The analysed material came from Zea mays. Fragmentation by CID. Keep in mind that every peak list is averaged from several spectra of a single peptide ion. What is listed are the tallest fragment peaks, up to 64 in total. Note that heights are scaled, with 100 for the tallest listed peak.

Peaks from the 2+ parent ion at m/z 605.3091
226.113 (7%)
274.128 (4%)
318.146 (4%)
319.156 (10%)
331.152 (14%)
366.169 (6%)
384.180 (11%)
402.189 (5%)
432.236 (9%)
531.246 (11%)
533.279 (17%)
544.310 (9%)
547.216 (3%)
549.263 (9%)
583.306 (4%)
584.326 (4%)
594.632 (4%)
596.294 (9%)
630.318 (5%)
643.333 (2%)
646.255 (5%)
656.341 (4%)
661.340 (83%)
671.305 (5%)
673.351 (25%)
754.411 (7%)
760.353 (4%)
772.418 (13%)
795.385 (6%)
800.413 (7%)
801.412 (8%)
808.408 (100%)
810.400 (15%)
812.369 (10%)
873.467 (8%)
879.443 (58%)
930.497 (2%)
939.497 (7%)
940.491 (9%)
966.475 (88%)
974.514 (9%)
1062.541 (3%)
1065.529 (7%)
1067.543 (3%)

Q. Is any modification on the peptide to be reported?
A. The answer is no.

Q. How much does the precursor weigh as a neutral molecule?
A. 1208.604 Da, the result of (m/z minus 1.00728) times 2.

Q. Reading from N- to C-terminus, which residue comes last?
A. It is lysine (K).

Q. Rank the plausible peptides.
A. GSVSAFGATLGDK
P(correct): 0.99

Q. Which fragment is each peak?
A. b3-18 226.113, y3 319.156, b4 331.152, b5-18 384.180, b5 402.189, y4 432.236, b6-18 531.246, y5 533.279, b6 549.263, p-18^2+ 596.294, y7-18 643.333, y7 661.340, b9-18 760.353, y8 808.408, y9 879.443, y10 966.475, y11 1065.529

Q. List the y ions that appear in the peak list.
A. y3, y4, y5, y7, y8, y9, y10 and y11.

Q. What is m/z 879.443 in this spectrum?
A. For m/z 879.443, the assignment is y9: the last 9 residues (AFGATLGDK), charge 1+.